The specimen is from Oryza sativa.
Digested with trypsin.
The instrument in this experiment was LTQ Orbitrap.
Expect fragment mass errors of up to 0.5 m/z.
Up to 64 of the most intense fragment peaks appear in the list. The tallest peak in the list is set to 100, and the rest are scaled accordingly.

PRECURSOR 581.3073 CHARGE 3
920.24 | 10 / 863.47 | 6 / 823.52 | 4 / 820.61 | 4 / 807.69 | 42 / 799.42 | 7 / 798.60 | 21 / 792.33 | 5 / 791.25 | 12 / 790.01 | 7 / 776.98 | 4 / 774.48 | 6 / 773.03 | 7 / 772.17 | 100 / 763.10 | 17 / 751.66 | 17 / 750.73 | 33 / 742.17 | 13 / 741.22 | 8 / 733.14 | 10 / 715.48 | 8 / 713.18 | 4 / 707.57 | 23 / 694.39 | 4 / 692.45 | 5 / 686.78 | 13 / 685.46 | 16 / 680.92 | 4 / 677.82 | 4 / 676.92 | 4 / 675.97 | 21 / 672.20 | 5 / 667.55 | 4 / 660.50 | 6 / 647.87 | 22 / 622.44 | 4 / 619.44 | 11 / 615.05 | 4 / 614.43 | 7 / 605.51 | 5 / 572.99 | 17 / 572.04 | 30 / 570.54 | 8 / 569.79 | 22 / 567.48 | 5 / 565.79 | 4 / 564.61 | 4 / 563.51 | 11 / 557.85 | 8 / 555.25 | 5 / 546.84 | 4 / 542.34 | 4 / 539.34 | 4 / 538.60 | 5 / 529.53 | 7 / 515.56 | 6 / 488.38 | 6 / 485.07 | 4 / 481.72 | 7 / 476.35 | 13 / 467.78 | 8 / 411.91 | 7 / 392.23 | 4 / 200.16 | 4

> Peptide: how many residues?
A total of 14 residues.

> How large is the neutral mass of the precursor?
The value is 1740.900 Da, the product of (m/z − 1.00728) and 3.

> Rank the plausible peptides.
  KIKEVSHEWNVMNK, 99%

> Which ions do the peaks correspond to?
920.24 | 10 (y7) / 863.47 | 6 (n/a) / 823.52 | 4 (n/a) / 820.61 | 4 (n/a) / 807.69 | 42 (y13²⁺) / 799.42 | 7 (n/a) / 798.60 | 21 (b13²⁺ or y13-H2O²⁺) / 792.33 | 5 (y6 13C) / 791.25 | 12 (y6) / 790.01 | 7 (n/a) / 776.98 | 4 (n/a) / 774.48 | 6 (n/a) / 773.03 | 7 (n/a) / 772.17 | 100 (n/a) / 763.10 | 17 (n/a) / 751.66 | 17 (n/a) / 750.73 | 33 (y12²⁺) / 742.17 | 13 (n/a) / 741.22 | 8 (n/a) / 733.14 | 10 (n/a) / 715.48 | 8 (n/a) / 713.18 | 4 (n/a) / 707.57 | 23 (n/a) / 694.39 | 4 (n/a) / 692.45 | 5 (n/a) / 686.78 | 13 (y11²⁺) / 685.46 | 16 (b6) / 680.92 | 4 (n/a) / 677.82 | 4 (n/a) / 676.92 | 4 (n/a) / 675.97 | 21 (b11²⁺) / 672.20 | 5 (n/a) / 667.55 | 4 (n/a) / 660.50 | 6 (n/a) / 647.87 | 22 (n/a) / 622.44 | 4 (y10²⁺) / 619.44 | 11 (n/a) / 615.05 | 4 (n/a) / 614.43 | 7 (n/a) / 605.51 | 5 (n/a) / 572.99 | 17 (n/a) / 572.04 | 30 (n/a) / 570.54 | 8 (n/a) / 569.79 | 22 (b9²⁺) / 567.48 | 5 (n/a) / 565.79 | 4 (n/a) / 564.61 | 4 (n/a) / 563.51 | 11 (n/a) / 557.85 | 8 (n/a) / 555.25 | 5 (n/a) / 546.84 | 4 (n/a) / 542.34 | 4 (n/a) / 539.34 | 4 (n/a) / 538.60 | 5 (n/a) / 529.53 | 7 (n/a) / 515.56 | 6 (n/a) / 488.38 | 6 (n/a) / 485.07 | 4 (n/a) / 481.72 | 7 (n/a) / 476.35 | 13 (b8²⁺) / 467.78 | 8 (n/a) / 411.91 | 7 (n/a) / 392.23 | 4 (y3) / 200.16 | 4 (n/a)